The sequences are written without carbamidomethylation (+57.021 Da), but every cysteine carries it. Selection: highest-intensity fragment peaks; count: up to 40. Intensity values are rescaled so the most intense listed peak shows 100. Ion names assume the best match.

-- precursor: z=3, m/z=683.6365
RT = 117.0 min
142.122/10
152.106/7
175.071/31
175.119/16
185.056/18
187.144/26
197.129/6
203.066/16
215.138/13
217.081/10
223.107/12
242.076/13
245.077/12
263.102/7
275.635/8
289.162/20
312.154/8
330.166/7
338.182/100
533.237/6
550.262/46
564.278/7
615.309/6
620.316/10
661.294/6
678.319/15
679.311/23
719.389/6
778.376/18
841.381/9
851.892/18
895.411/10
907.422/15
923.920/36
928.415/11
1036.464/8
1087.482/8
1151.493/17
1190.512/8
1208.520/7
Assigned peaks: 175.119 is y1+ | 338.182 is y2+ | 550.262 is y4+ | 275.635 is y4++ | 678.319 is y5+ | 841.381 is y6+ | 928.415 is y7+ | 851.892 is y14++ | 895.411 is y15++ | 923.920 is y16++ | 203.066 is b2+ | 1208.520 is b12+ | 533.237 is y4-NH3+ | 661.294 is y5-NH3+ | 185.056 is b2-H2O+ | 242.076 is b3-H2O+ | 1190.512 is b12-H2O+ | 175.071 is a2+
Rank 1: DSGSSYRPEAASYQPDYR, high, 99%
Chemical formula: C87H125N25O33
Mass error: +0.2 ppm
Bond coverage: 9 of 17
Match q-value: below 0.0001
Protein: RRM domain-containing protein (TRIADDRAFT_51418, B3RIY8)
Position in protein: 173-190
Precursor neutral mass: 2047.888 Da

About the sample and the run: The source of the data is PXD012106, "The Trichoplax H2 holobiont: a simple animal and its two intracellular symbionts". Derived from Trichoplax sp. H2. Sample details: material: whole animals. Protease for the digest: trypsin. The spectra come from Q Exactive, and fragmentation was by HCD.